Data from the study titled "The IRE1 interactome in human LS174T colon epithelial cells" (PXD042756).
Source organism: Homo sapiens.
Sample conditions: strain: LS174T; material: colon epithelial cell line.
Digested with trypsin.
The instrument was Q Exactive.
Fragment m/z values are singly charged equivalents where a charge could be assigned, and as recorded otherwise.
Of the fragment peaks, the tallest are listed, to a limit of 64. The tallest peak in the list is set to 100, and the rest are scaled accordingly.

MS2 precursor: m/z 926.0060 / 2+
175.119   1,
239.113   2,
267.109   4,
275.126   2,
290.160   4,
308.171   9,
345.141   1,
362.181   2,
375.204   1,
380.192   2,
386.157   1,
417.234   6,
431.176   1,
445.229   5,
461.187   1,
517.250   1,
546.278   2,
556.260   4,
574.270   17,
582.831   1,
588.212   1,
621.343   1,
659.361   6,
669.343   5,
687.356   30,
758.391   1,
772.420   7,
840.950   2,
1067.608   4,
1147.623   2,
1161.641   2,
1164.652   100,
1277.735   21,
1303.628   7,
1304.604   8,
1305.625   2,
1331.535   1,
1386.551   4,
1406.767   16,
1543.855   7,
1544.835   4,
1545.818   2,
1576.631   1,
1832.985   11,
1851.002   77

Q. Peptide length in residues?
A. 16 residues long.

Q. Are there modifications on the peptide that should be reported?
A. No.

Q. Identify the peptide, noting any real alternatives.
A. IGHHELPPVLHTTMLR - confident, 99%

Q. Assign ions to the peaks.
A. 175.12 -> y1 +R, 621.34 -> y5, 758.39 -> y6 +H, 1067.61 -> y9 +PVL, 1164.65 -> y10 +P, 582.83 -> y10 2+, 1277.74 -> y11 +L, 1406.77 -> y12 +E, 1543.86 -> y13 +H, 772.42 -> y13 2+, 840.95 -> y14 2+ +H, 308.17 -> b3 +IGH, 445.23 -> b4 +H, 574.27 -> b5 +E, 687.36 -> b6 +L, 1147.62 -> y10-NH3, 290.16 -> b3-H2O, 556.26 -> b5-H2O, 669.34 -> b6-H2O, 417.23 -> a4, 546.28 -> a5, 659.36 -> a6, 1851.00 -> prec, 239.11 -> internal-HT, 267.11 -> internal-HE, 275.13 -> internal-HH, 362.18 -> internal-HEL-H2O, 380.19 -> internal-HEL, 461.19 -> internal-GHHE, 517.25 -> internal-HHEL

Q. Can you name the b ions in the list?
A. b3, b4, b5 and b6.

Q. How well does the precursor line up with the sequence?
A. The theoretical value, m/z 926.0065, yields a relative error of -0.6 ppm.

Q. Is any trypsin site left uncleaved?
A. The peptide contains none.

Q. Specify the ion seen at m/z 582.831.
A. Identity of m/z 582.831: y10 2+ - the last 10 residues (PPVLHTTMLR), charge 2+.